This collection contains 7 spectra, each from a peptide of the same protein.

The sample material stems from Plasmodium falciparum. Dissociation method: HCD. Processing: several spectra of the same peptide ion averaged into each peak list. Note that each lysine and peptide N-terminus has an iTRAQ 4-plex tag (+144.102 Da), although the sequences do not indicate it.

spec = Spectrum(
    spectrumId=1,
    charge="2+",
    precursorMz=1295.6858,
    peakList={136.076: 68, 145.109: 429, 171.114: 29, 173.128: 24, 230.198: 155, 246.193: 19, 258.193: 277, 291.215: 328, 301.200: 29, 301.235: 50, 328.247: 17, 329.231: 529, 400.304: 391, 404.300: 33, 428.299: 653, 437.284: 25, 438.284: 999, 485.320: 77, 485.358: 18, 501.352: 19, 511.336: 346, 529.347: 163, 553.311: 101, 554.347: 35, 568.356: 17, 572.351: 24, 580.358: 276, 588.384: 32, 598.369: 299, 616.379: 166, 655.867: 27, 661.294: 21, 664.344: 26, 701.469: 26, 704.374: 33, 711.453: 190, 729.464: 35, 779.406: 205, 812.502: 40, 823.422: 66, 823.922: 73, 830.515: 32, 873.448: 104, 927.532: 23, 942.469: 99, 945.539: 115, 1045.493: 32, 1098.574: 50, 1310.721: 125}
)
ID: IAVTSLTDYGDVIRYPEDFK
Assignment confidence: high, 99%
Annotated peaks:
ion	m/z
immonium Y	136.076
intact tag	145.109
int(AV)	171.114
a1+	230.198
b1+	258.193
y1+	291.215
a2+	301.235
b2+	329.231
a3+	400.304
b3+	428.299
y2+	438.284
a4+	501.352
b4-H2O+	511.336
b4+	529.347
y3+	553.311
a5+	588.384
b5-H2O+	598.369
b5+	616.379
y4-H2O+	664.344
a6+	701.469
y10-H2O++	704.374
b6-H2O+	711.453
b6+	729.464
y5+	779.406
b7-H2O+	812.502
y12++	823.422
y12++ M+1	823.922
b7+	830.515
b8-H2O+	927.532
y6+	942.469
b8+	945.539
y7+	1098.574
y9+	1310.721

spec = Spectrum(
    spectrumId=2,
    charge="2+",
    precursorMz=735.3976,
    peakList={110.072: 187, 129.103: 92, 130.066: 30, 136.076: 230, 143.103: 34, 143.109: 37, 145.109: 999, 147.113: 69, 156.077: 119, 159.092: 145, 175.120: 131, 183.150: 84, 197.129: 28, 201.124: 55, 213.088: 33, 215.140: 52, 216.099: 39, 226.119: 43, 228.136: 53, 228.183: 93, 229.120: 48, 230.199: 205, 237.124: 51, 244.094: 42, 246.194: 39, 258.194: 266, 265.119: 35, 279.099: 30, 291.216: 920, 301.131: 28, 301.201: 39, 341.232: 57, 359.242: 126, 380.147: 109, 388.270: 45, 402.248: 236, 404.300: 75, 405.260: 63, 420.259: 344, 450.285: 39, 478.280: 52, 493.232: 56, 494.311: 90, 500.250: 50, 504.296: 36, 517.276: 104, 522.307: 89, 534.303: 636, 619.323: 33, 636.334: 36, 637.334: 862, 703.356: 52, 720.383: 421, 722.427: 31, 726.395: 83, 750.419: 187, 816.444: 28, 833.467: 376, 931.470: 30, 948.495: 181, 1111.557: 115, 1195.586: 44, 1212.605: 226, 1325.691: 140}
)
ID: ITYDLWNEK
Assignment confidence: high, 99%
Annotated peaks:
ion	m/z
immonium Y	136.076
intact tag	145.109
immonium W	159.092
int(DL-CO)	201.124
int(NE-CO)	216.099
int(DL)	229.120
a1+	230.199
int(TY-CO)	237.124
int(NE)	244.094
b1+	258.194
int(TY)	265.119
int(YD)	279.099
y1+	291.216
int(WN)	301.131
b2-H2O+	341.232
b2+	359.242
int(TYD)	380.147
y2-H2O+	402.248
y2+	420.259
int(TYDL)	493.232
a3+	494.311
b3-H2O+	504.296
y3-NH3+	517.276
b3+	522.307
y3+	534.303
b4-H2O+	619.323
b4+	637.334
y4-NH3+	703.356
y4+	720.383
a5+	722.427
prec-H2O++	726.395
b5+	750.419
y5-NH3+	816.444
y5+	833.467
y6-NH3+	931.470
y6+	948.495
y7+	1111.557
y8-NH3+	1195.586
y8+	1212.605

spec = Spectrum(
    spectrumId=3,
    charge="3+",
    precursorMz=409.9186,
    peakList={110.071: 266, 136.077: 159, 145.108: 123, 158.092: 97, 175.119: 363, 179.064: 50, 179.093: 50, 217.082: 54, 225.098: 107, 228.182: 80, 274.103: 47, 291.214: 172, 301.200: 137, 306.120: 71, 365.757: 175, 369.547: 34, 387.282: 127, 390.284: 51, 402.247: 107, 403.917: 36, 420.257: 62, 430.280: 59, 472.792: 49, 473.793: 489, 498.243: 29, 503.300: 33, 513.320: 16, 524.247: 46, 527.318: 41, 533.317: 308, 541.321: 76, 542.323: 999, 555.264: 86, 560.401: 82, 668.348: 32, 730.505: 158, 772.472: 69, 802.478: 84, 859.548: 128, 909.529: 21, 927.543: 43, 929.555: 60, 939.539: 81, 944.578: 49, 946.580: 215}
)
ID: HSEGLLKR
Assignment confidence: high, 99%
Annotated peaks:
ion	m/z
immonium H	110.071
intact tag	145.108
y1-NH3+	158.092
y1+	175.119
int(SE)	217.082
int(SEG)	274.103
y5++	365.757
prec-H2O+++	403.917
y6++	430.280
y7++	473.793
b3+	498.243
b7++	527.318
b4+	555.264
y3+	560.401
b5+	668.348
y5+	730.505
y6+	859.548
y7-NH3+	929.555
y7+	946.580

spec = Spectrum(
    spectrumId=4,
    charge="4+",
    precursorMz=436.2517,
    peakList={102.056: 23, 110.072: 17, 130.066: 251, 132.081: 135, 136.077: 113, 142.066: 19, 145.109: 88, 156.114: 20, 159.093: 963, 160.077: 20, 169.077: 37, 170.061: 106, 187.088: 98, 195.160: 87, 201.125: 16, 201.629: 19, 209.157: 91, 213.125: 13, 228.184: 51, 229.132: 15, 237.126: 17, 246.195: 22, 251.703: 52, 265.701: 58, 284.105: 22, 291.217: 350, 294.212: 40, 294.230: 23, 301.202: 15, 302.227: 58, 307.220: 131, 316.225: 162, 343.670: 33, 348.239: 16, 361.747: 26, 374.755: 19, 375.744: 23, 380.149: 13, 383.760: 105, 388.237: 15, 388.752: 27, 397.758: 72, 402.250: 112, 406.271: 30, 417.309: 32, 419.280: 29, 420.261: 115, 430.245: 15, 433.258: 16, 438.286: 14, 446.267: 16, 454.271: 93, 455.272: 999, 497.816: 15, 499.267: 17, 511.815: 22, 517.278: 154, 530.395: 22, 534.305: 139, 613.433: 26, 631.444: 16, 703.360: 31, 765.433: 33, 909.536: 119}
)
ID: KITYDLWNEK
Assignment confidence: high, 99%
Annotated peaks:
ion	m/z
immonium E	102.056
immonium Y	136.077
intact tag	145.109
immonium W	159.093
y2-H2O++	201.629
b1++	209.157
b2++	265.701
y1+	291.217
b3-H2O++	307.220
b3++	316.225
int(TYD)	380.149
b4-H2O++	388.752
b4++	397.758
y2-H2O+	402.250
b1+	417.309
y2+	420.261
b5-H2O++	446.267
b5++	455.272
b6++	511.815
y3-NH3+	517.278
b2+	530.395
y3+	534.305
b3-H2O+	613.433
b3+	631.444
y4-NH3+	703.360
b5+	909.536

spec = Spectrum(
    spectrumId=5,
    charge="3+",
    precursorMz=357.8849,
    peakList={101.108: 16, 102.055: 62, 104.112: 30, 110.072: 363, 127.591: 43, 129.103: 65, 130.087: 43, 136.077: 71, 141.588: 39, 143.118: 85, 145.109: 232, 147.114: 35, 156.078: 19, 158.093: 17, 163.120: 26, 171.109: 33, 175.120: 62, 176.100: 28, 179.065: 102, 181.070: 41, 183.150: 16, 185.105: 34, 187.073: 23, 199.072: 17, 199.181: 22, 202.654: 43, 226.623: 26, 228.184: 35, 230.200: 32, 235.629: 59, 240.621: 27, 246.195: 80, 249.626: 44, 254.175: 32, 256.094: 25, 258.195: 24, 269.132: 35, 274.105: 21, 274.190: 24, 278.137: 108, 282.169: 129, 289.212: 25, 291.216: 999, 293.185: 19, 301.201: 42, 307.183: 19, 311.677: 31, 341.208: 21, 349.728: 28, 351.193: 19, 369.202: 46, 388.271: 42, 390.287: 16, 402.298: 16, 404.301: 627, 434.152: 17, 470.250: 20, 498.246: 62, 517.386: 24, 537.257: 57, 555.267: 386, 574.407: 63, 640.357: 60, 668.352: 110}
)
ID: HSEGLLK
Assignment confidence: high, 98%
Annotated peaks:
ion	m/z
immonium E	102.055
immonium H	110.072
b1++	141.588
intact tag	145.109
b2-H2O++	176.100
b2++	185.105
int(EG)	187.073
y2++	202.654
b3-H2O++	240.621
b3++	249.626
a1+	254.175
int(SEG-H2O)	256.094
b4-H2O++	269.132
int(SEG)	274.105
y1-NH3+	274.190
b4++	278.137
b1+	282.169
y1+	291.216
a2+	341.208
b2-H2O+	351.193
b2+	369.202
y2+	404.301
a3+	470.250
b3+	498.246
y3+	517.386
b4-H2O+	537.257
b4+	555.267
y4+	574.407
a5+	640.357
b5+	668.352

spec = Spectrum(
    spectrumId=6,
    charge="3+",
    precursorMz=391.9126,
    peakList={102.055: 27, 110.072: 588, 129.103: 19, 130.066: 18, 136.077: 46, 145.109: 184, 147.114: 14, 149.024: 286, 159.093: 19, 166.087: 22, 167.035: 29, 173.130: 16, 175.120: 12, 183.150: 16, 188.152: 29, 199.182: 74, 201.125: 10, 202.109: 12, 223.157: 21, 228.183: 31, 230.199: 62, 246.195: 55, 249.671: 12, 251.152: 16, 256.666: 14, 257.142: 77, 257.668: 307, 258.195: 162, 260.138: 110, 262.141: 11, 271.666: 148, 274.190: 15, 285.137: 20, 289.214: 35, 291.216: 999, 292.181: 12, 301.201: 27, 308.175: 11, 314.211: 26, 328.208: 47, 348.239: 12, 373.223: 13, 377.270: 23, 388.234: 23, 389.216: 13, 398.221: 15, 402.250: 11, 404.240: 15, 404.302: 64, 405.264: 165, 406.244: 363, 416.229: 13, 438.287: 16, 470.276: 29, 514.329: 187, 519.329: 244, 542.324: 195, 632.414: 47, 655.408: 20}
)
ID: LFHLIDK
Assignment confidence: high, 99%
Annotated peaks:
ion	m/z
immonium H	110.072
intact tag	145.109
int(HL-CO)	223.157
a1+	230.199
int(HL)	251.152
int(FH-CO)	257.142
b1+	258.195
b3++	271.666
y1-NH3+	274.190
int(FH)	285.137
y1+	291.216
b4++	328.208
a2+	377.270
y2-H2O+	388.234
y2-NH3+	389.216
int(FHL)	398.221
b2+	405.264
y2+	406.244
a3+	514.329
y3+	519.329
b3+	542.324
y4+	632.414
b4+	655.408

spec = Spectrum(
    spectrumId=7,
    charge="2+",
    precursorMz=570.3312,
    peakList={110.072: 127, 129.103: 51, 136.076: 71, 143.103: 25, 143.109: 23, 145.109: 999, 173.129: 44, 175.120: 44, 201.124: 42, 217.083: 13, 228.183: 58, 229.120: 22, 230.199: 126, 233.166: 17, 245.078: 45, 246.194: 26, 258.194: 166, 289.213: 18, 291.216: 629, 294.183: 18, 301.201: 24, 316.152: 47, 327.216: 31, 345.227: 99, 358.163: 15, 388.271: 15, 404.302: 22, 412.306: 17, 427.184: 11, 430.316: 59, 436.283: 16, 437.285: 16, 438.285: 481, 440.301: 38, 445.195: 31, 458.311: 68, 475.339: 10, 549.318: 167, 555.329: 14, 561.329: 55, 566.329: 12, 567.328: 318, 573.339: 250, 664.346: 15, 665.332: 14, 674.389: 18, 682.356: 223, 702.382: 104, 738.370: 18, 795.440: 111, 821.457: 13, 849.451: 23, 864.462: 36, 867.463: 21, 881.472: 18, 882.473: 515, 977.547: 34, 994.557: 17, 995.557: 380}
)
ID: ISLDEFK
Assignment confidence: high, 99%
Annotated peaks:
ion	m/z
intact tag	145.109
int(SL-CO)	173.129
int(SL)	201.124
int(DE-CO)	217.083
int(LD)	229.120
a1+	230.199
int(DE)	245.078
b1+	258.194
y1+	291.216
int(SLD)	316.152
b2-H2O+	327.216
b2+	345.227
int(LDE)	358.163
a3+	430.316
y2+	438.285
b3-H2O+	440.301
int(SLDE)	445.195
b3+	458.311
y3-H2O+	549.318
b4-H2O+	555.329
prec-H2O++	561.329
y3+	567.328
b4+	573.339
y4-H2O+	664.346
y4-NH3+	665.332
a5+	674.389
y4+	682.356
b5+	702.382
y5+	795.440
a6+	821.457
b6+	849.451
y6-H2O+	864.462
y6+	882.473

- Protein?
  Endoplasmic reticulum-resident calcium binding protein (ERC, Q8IIR7).

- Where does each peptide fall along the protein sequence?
  LFHLIDK (67-73), HSEGLLK (136-142), HSEGLLKR (136-143), ISLDEFK (192-198), KITYDLWNEK (263-272), ITYDLWNEK (264-272), IAVTSLTDYGDVIRYPEDFK (276-295).

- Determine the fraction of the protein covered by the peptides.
  The coverage comes to 52 of 343 residues, or 15%.